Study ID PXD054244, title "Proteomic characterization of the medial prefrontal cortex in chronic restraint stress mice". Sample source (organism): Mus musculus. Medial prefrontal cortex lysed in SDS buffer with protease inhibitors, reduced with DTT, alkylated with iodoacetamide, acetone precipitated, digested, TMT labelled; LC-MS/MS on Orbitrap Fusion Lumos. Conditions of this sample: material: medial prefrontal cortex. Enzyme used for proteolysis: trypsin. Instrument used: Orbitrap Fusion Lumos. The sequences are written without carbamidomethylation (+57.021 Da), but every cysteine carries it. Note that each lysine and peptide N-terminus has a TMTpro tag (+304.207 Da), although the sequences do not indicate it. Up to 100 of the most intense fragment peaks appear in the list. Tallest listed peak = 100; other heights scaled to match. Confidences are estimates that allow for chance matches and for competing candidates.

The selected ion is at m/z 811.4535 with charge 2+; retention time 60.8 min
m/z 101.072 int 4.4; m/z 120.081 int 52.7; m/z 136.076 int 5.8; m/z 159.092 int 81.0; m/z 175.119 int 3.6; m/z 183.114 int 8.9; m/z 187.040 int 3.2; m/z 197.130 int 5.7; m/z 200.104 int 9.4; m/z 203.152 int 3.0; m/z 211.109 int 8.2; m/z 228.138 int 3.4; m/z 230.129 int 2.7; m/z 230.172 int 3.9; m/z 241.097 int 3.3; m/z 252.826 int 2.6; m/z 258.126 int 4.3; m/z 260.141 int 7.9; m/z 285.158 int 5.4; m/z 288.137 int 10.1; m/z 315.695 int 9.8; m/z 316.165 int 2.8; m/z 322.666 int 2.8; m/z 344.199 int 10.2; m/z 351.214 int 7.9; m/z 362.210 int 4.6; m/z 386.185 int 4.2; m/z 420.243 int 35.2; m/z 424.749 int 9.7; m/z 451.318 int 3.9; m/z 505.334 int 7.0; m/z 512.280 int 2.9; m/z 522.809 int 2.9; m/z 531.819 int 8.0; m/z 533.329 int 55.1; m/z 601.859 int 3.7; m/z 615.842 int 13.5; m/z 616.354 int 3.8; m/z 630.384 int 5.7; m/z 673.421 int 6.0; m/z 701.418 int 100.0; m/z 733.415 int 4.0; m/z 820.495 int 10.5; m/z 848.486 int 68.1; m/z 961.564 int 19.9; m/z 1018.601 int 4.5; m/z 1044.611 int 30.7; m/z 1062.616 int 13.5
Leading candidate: DIPAFLTWAQVG
Match confidence: firm, 99%
Chemical formula: C71[13C]7H117N15[15N]2O20
Monoisotopic mass: 1620.8836 Da
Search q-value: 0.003
Species: Mus musculus
Measured neutral mass: 1620.892 Da
Peak annotations: 101.072 = immonium Q, 120.081 = immonium F, 159.092 = immonium W, 200.104 = int AQ, 230.129 = int WA-CO, 258.126 = int WA, 260.141 = int TW-CO, 285.158 = y3-H2O, 288.137 = int TW, 316.165 = int PAF, 344.199 = int FLT-H2O, 362.210 = int FLT, 386.185 = int WAQ, 420.243 = b1, 505.334 = a2, 533.329 = b2, 630.384 = b3, 673.421 = a4, 701.418 = b4, 820.495 = a5, 848.486 = b5, 961.564 = b6, 1044.611 = b7-H2O, 1062.616 = b7